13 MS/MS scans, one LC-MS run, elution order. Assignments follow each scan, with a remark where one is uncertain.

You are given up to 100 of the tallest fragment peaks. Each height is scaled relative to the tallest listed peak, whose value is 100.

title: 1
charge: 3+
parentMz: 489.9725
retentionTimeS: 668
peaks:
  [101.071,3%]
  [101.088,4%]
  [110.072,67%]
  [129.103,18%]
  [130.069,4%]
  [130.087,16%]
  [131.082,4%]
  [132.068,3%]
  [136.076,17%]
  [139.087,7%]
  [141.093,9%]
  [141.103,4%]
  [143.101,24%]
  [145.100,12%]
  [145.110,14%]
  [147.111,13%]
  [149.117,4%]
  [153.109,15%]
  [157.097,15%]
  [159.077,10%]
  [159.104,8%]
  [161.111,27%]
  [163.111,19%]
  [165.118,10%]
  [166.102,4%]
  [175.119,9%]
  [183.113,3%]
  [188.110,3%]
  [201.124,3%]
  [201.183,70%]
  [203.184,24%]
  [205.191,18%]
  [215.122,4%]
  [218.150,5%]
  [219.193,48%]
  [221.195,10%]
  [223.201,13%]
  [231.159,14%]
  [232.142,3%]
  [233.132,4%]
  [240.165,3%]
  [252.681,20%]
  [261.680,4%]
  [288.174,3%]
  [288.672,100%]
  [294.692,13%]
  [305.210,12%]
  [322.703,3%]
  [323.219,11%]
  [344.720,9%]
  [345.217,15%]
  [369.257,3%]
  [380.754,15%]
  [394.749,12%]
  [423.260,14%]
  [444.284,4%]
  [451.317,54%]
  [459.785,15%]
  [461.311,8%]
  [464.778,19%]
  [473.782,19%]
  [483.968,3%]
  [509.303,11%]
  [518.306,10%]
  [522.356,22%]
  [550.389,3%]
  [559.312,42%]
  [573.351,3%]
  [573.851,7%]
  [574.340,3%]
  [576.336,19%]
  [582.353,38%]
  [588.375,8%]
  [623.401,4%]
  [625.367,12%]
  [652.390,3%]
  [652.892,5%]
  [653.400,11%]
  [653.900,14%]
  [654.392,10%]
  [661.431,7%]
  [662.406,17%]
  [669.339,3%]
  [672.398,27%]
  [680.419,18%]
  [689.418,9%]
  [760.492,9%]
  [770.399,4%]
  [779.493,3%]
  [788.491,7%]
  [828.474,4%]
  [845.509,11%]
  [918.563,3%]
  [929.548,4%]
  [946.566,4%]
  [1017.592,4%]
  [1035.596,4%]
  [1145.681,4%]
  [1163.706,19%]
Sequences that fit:
#1 [iTRAQ8plex]-RN[Deamidated]LGSIAK[iTRAQ8plex] 85%
#2 another sequence or form 15%
Modified residues: an iTRAQ 8-plex tag on the N-terminus, deamidation on N2 and an iTRAQ 8-plex tag on K8 | Chemical formula: C50[13C]14H114N18[15N]2O18 | Share of listed intensity explained: 31% | Precursor neutral mass: 1466.896 Da | Order not shown by the fragments: G4-I6
Peak assignments: [(451.317, "y1"), (522.356, "y2"), (261.680, "y2^2+"), (779.493, "y5"), (461.311, "b1"), (231.159, "b1^2+"), (576.336, "b2"), (288.672, "b2^2+"), (689.418, "b3"), (345.217, "b3^2+"), (946.566, "b6"), (473.782, "b6^2+"), (1017.592, "b7"), (509.303, "b7^2+"), (559.312, "b2-NH3"), (672.398, "b3-NH3"), (929.548, "b6-NH3"), (464.778, "b6-H2O^2+"), (661.431, "a3"), (918.563, "a6"), (483.968, "p-H2O^3+"), (305.210, "intact tag")]

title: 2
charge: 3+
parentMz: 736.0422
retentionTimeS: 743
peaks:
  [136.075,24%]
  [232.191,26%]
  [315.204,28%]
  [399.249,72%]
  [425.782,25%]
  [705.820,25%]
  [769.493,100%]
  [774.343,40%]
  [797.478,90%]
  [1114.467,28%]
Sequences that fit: no confident match
Precursor neutral mass: 2205.105 Da

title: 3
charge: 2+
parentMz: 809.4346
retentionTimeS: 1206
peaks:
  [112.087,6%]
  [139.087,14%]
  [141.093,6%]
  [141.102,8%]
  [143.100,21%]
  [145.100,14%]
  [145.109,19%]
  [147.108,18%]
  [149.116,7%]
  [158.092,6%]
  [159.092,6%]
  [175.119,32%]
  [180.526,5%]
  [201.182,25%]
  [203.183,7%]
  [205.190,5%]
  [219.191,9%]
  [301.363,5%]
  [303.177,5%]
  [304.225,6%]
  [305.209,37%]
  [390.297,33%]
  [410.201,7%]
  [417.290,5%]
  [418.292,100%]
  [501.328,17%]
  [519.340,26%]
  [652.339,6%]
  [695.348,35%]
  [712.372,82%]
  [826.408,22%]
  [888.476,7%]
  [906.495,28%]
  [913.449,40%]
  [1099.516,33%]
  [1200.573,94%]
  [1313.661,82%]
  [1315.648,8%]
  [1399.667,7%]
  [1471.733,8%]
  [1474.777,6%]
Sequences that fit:
#1 [iTRAQ8plex]-ITWSNP[Oxidation]PAQGAR 35%
#2 [iTRAQ8plex]-ITWSNPP[Oxidation]AQGAR 35%
#3 another sequence or form 30%
Precursor neutral mass: 1616.855 Da
Peak assignments (best match): [(175.119, "y1"), (303.177, "y3"), (712.372, "y7"), (826.408, "y8"), (913.449, "y9"), (1099.516, "y10"), (1200.573, "y11"), (418.292, "b1"), (519.340, "b2"), (906.495, "b5"), (158.092, "y1-NH3"), (695.348, "y7-NH3"), (501.328, "b2-H2O"), (888.476, "b5-H2O"), (390.297, "a1"), (410.201, "P[Oxidation]PAQ internal"), (112.087, "imm R-NH3"), (159.092, "imm W"), (305.209, "intact tag")]

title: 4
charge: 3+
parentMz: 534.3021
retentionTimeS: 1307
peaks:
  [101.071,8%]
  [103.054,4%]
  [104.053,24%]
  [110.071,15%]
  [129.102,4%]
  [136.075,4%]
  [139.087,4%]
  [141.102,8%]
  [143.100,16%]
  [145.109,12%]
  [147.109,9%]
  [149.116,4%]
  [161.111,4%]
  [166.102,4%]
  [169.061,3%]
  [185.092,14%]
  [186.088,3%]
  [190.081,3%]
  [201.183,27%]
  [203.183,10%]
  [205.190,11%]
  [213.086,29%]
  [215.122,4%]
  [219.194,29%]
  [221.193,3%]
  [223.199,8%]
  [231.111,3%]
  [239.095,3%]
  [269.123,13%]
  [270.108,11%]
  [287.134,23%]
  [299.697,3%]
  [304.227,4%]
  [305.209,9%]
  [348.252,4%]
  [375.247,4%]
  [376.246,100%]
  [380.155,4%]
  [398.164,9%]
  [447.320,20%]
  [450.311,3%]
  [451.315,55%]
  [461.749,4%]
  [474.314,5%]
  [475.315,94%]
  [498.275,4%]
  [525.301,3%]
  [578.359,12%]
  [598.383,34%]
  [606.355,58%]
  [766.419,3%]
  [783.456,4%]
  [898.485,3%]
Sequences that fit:
#1 [iTRAQ8plex]-AVMPDGQFK[iTRAQ8plex] 99%
Modified residues: an iTRAQ 8-plex tag on the N-terminus and an iTRAQ 8-plex tag on K9 | Chemical formula: C58[13C]14H117N17[15N]2O19S | Share of listed intensity explained: 66% | Precursor neutral mass: 1599.884 Da | Order not shown by the fragments: G6-Q7
Peak assignments: [(451.315, "y1"), (598.383, "y2"), (299.697, "y2^2+"), (783.456, "y4"), (898.485, "y5"), (498.275, "y6^2+"), (376.246, "b1"), (475.315, "b2"), (606.355, "b3"), (348.252, "a1"), (447.320, "a2"), (578.359, "a3"), (185.092, "PD-CO internal"), (186.088, "GQ internal"), (213.086, "PD internal"), (270.108, "PDG internal"), (398.164, "PDGQ internal"), (101.071, "imm Q"), (104.053, "imm M"), (305.209, "intact tag")]

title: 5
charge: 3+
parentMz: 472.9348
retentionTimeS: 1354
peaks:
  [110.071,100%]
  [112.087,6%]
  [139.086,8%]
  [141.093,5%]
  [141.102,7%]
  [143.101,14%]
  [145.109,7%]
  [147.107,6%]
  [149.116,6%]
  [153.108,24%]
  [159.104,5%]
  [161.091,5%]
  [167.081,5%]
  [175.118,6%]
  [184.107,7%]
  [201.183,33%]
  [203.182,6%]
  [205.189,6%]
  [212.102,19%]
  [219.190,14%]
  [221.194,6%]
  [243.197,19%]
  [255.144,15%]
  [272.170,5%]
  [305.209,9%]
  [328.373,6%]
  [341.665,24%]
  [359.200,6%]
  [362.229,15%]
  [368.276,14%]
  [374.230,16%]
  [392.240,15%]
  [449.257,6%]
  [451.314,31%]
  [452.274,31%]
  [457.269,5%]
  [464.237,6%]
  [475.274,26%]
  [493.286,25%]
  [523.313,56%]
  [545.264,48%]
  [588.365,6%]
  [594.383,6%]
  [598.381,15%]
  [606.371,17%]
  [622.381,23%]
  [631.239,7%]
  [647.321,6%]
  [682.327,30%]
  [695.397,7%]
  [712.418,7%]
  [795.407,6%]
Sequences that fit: no reliable match
Precursor neutral mass: 1415.783 Da

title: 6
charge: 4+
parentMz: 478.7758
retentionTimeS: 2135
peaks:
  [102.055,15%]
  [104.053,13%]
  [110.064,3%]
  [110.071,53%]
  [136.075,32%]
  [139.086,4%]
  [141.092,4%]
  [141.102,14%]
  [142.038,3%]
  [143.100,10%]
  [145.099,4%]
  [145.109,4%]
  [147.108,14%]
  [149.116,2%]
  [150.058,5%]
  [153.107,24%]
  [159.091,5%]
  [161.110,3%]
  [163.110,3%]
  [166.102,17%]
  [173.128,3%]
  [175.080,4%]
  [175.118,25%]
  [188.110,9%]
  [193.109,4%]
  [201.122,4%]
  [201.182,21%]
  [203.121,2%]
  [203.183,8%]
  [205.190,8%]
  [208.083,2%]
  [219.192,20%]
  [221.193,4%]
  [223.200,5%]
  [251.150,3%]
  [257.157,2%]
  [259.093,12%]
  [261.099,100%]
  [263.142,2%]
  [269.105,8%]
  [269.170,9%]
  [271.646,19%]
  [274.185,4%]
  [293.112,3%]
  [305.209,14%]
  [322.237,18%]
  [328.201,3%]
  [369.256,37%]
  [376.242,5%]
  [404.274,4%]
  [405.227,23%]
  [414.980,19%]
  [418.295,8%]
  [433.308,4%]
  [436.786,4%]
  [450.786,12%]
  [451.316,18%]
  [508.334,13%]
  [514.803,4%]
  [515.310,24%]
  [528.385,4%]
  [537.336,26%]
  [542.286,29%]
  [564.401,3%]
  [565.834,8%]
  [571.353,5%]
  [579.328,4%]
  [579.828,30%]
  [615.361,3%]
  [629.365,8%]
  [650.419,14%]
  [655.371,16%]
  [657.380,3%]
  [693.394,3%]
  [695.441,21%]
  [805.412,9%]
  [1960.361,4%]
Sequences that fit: no peptide assigned
Precursor neutral mass: 1911.074 Da

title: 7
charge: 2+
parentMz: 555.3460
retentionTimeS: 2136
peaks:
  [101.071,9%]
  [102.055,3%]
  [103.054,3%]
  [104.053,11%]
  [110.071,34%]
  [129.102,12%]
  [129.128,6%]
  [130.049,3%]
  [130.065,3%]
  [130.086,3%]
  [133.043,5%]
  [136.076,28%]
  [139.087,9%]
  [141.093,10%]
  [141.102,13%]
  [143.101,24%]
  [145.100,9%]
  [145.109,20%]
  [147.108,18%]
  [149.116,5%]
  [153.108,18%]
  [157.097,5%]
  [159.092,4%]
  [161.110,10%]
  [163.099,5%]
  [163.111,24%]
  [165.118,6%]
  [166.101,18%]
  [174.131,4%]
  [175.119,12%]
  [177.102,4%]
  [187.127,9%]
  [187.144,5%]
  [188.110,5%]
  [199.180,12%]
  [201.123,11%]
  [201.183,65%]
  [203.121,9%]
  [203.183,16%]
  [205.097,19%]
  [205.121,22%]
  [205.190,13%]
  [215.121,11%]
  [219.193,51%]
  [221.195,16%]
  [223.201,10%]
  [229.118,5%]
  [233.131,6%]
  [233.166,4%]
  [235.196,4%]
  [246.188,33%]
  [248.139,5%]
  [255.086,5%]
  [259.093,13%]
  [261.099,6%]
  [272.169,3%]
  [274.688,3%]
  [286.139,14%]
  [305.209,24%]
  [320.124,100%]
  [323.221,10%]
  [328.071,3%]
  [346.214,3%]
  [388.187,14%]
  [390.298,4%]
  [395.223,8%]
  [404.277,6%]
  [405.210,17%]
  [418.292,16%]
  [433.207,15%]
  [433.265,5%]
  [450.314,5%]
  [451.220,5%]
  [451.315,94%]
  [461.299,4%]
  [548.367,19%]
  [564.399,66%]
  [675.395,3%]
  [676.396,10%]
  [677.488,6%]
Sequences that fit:
#1 FGDLILK[iTRAQ8plex] 90%
Modified residues: an iTRAQ 8-plex tag on K7 | Chemical formula: C46[13C]7H88N11[15N]O13 | Share of listed intensity explained: 29% | Precursor neutral mass: 1108.677 Da | Order not shown by the fragments: F1-G2
Peak assignments: [(451.315, "y1"), (564.399, "y2"), (677.488, "y3"), (205.097, "b2"), (320.124, "b3"), (433.207, "b4"), (177.102, "a2"), (405.210, "a4"), (286.139, "GDL internal")]

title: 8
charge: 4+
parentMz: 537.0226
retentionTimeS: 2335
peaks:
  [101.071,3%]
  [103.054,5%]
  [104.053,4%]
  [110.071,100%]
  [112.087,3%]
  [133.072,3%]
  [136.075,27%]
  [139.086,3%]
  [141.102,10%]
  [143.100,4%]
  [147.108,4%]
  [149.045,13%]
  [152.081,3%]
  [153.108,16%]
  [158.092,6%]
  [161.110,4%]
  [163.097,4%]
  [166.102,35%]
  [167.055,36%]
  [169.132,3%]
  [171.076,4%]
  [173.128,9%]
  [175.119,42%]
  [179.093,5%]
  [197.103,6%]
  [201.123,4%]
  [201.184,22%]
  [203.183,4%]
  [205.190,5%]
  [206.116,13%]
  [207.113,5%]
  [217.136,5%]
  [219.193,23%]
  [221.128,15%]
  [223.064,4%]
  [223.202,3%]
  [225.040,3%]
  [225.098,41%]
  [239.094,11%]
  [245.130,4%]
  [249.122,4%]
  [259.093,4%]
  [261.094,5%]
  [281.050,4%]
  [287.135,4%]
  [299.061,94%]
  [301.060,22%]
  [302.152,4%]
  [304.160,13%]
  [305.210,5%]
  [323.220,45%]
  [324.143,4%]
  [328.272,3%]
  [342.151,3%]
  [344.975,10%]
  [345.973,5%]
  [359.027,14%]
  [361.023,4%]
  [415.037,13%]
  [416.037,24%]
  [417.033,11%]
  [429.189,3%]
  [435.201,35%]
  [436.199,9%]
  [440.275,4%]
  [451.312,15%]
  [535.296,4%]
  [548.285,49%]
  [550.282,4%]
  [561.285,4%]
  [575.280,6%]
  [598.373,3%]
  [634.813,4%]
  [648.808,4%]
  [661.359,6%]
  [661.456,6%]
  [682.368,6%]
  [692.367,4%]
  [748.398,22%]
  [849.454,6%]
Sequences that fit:
#1 [iTRAQ8plex]-HSFGGGTGSGFTSLLMER 90%
Modified residues: an iTRAQ 8-plex tag on the N-terminus | Chemical formula: C86[13C]7H145N26[15N]O29S | Share of listed intensity explained: 30% | Precursor neutral mass: 2144.061 Da | Order not shown by the fragments: H1-G10
Peak assignments: [(175.119, "y1"), (304.160, "y2"), (435.201, "y3"), (548.285, "y4"), (661.359, "y5"), (748.398, "y6"), (849.454, "y7"), (575.280, "b10^2+"), (648.808, "b11^2+"), (158.092, "y1-NH3"), (287.135, "y2-NH3"), (104.053, "imm M"), (110.071, "imm H"), (112.087, "imm R-NH3"), (305.210, "intact tag")]

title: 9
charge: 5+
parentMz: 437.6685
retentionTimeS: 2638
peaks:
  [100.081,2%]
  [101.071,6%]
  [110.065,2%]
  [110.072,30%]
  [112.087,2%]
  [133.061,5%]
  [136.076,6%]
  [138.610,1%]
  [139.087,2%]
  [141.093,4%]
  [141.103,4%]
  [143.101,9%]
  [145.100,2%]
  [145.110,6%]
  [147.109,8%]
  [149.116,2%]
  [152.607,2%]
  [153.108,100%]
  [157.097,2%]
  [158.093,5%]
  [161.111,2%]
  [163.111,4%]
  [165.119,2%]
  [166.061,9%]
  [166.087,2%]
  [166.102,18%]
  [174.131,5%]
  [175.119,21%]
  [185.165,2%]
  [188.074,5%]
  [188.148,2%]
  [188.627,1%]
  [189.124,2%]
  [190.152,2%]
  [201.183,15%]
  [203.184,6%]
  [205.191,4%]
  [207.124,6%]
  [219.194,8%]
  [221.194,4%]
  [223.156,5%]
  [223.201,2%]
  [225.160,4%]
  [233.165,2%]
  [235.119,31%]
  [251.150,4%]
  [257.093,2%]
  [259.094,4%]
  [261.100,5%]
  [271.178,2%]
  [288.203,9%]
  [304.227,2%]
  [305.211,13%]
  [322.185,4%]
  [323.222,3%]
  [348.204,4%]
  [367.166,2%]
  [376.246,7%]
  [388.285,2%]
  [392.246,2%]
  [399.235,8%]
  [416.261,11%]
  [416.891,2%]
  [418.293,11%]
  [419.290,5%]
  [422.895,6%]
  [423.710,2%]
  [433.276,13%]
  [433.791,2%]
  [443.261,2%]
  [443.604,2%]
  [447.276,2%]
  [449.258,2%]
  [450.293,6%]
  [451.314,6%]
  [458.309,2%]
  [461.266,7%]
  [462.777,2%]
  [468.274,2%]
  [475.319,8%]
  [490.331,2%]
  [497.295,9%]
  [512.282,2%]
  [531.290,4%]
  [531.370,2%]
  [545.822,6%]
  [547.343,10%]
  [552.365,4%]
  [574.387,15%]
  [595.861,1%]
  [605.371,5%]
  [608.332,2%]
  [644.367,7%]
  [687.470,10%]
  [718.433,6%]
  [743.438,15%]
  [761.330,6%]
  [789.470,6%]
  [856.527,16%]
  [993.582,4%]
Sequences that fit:
#1 [iTRAQ8plex]-AGK[iTRAQ8plex]LDPHLVLDQLR via the M+1 peak 99%
Modified residues: an iTRAQ 8-plex tag on the N-terminus and an iTRAQ 8-plex tag on K3 | Chemical formula: C84[13C]14H167N27[15N]2O26 | Share of listed intensity explained: 31% | Precursor neutral mass: 2183.306 Da (M+1 peak) | Order not shown by the fragments: K3-D5
Peak assignments: [(175.119, "y1"), (288.203, "y2"), (416.261, "y3"), (531.290, "y4"), (644.367, "y5"), (743.438, "y6"), (856.527, "y7"), (993.582, "y8"), (497.295, "y8^2+"), (545.822, "y9^2+"), (376.246, "b1"), (433.276, "b2"), (547.343, "b5^2+"), (158.093, "y1-NH3"), (271.178, "y2-NH3"), (399.235, "y3-NH3"), (348.204, "PHL internal"), (101.071, "imm Q"), (110.072, "imm H"), (112.087, "imm R-NH3"), (305.211, "intact tag")]

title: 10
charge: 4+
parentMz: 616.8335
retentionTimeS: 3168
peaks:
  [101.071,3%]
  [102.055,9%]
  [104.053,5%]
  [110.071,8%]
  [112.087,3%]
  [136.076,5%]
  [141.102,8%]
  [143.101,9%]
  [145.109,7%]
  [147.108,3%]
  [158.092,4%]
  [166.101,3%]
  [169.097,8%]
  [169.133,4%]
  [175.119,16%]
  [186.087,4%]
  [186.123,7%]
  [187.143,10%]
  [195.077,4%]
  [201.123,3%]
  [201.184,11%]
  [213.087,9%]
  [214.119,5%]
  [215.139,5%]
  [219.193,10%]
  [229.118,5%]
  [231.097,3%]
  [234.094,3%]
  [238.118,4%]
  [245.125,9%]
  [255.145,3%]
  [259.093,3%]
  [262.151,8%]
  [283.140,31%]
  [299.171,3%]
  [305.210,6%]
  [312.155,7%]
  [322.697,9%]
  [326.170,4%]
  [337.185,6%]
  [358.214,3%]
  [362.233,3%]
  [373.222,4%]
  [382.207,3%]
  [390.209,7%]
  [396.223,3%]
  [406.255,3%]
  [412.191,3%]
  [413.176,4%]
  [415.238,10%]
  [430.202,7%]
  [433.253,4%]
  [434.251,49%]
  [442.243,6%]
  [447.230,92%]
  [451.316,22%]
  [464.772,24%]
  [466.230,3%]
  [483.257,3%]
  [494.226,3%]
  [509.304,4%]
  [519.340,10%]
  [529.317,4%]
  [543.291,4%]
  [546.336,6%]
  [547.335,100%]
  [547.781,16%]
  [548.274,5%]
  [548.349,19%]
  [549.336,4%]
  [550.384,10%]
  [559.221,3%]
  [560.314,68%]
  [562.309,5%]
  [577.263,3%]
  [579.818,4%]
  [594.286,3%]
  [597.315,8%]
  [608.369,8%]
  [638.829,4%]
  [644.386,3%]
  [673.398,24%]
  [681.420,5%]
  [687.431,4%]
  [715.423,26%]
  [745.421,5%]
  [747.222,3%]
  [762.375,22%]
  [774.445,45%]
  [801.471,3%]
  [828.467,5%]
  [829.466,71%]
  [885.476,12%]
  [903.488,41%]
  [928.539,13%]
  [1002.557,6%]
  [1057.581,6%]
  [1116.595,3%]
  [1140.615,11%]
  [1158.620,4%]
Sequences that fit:
#1 [iTRAQ8plex]-GFVHYGEVTNDFVMLK[iTRAQ8plex] 80%
#2 another sequence or form 20%
Precursor neutral mass: 2463.305 Da
Peak assignments: [(451.316, "y1"), (362.233, "b1"), (509.304, "b2"), (608.369, "b3"), (745.421, "b4"), (373.222, "b4^2+"), (483.257, "b6^2+"), (547.781, "b7^2+"), (597.315, "b8^2+"), (762.375, "b11^2+"), (638.829, "b9-H2O^2+"), (102.055, "imm E"), (104.053, "imm M"), (110.071, "imm H"), (136.076, "imm Y"), (305.210, "intact tag")]

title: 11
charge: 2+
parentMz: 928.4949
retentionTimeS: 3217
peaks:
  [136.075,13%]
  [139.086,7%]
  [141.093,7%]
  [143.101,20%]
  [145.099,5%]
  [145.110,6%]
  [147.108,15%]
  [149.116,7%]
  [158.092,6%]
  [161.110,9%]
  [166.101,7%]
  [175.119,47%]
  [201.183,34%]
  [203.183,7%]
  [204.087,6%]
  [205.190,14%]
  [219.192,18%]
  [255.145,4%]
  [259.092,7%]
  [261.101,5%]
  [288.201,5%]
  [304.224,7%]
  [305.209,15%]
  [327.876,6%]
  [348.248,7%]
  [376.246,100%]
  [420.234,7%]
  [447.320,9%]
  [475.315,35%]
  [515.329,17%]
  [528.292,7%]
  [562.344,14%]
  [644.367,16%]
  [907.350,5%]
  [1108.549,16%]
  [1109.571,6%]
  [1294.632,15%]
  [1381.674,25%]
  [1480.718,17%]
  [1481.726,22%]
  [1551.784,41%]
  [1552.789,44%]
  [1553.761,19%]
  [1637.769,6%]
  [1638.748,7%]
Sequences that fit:
#1 [iTRAQ8plex]-AVSWTFSEE[Methyl]NVIR 50%
#2 another sequence or form 50%
Precursor neutral mass: 1854.975 Da
Peak assignments: [(175.119, "y1"), (288.201, "y2"), (644.367, "y5"), (1108.549, "y9"), (1294.632, "y10"), (1381.674, "y11"), (1480.718, "y12"), (376.246, "b1"), (475.315, "b2"), (562.344, "b3"), (158.092, "y1-NH3"), (348.248, "a1"), (447.320, "a2"), (305.209, "intact tag"), (1481.726, "y12 isotope")]

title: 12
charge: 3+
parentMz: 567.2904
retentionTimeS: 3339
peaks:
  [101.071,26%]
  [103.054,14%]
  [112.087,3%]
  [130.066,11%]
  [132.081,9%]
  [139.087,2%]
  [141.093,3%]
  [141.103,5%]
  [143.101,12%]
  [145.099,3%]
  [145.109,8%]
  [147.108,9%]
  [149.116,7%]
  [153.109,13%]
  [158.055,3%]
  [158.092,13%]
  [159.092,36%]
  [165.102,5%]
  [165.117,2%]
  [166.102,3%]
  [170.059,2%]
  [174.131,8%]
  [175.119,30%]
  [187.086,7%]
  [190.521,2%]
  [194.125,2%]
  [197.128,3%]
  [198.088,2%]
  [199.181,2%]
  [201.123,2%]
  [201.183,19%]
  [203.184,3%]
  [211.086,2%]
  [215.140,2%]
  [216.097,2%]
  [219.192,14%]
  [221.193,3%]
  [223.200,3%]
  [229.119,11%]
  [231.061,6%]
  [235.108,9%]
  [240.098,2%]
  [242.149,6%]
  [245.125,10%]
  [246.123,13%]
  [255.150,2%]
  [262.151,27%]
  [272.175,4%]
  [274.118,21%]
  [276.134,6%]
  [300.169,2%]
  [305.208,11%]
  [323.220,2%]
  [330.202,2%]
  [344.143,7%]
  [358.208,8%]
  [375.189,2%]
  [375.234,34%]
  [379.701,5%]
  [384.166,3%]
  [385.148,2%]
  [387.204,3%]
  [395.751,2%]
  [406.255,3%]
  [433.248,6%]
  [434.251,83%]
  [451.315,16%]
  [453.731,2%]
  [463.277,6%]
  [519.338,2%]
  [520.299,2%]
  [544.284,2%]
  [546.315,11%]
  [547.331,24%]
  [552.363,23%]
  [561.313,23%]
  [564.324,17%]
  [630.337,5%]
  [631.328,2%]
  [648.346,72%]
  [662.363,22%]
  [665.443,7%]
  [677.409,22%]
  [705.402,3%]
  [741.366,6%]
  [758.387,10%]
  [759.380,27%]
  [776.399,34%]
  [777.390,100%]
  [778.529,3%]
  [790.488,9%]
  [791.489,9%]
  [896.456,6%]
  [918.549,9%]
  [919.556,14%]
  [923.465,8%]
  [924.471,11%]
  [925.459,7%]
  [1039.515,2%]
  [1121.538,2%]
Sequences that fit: no confident match
Precursor neutral mass: 1698.849 Da

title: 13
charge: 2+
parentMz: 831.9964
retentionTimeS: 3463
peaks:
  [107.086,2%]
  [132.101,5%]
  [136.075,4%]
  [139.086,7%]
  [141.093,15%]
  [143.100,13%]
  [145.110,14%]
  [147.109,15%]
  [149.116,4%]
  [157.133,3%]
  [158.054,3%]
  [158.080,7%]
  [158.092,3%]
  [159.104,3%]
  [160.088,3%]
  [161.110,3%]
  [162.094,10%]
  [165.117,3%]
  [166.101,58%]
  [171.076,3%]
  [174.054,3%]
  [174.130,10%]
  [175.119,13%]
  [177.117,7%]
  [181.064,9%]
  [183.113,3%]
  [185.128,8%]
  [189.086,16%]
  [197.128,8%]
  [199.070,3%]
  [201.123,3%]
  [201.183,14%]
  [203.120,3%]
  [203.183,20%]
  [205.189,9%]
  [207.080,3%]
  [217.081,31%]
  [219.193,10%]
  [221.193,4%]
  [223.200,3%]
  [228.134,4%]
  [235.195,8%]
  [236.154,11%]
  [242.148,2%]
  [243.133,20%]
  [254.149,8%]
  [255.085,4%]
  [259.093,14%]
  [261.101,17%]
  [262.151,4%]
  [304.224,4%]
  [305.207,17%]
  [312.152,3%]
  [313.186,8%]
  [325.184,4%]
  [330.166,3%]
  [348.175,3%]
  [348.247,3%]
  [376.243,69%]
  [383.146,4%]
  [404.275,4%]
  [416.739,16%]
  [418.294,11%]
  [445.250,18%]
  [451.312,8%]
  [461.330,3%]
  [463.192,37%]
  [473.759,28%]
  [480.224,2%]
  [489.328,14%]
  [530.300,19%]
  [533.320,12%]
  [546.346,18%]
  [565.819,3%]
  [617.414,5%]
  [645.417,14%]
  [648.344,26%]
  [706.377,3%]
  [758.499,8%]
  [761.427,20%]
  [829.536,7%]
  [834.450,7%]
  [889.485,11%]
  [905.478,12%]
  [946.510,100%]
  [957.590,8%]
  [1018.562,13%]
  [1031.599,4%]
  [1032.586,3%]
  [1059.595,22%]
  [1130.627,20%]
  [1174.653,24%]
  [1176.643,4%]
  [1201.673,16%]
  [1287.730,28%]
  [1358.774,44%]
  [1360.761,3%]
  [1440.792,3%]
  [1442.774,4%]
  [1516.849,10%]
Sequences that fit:
#1 [iTRAQ8plex]-ALGVLAQLIW[Dioxidation]SR 90%
Modified residues: an iTRAQ 8-plex tag on the N-terminus and dioxidation on W10 | Chemical formula: C69[13C]7H127N20[15N]O20 | Share of listed intensity explained: 27% | Precursor neutral mass: 1661.978 Da | Order not shown by the fragments: none
Peak assignments: [(175.119, "y1"), (262.151, "y2"), (480.224, "y3"), (706.377, "y5"), (834.450, "y6"), (905.478, "y7"), (1018.562, "y8"), (1174.653, "y10"), (1287.730, "y11"), (376.243, "b1"), (489.328, "b2"), (546.346, "b3"), (645.417, "b4"), (758.499, "b5"), (829.536, "b6"), (957.590, "b7"), (158.092, "y1-NH3"), (463.192, "y3-NH3"), (348.247, "a1"), (461.330, "a2"), (313.186, "LAQ internal"), (305.207, "intact tag")]

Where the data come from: The digestion used trypsin. What were the spectra measured on? Q Exactive.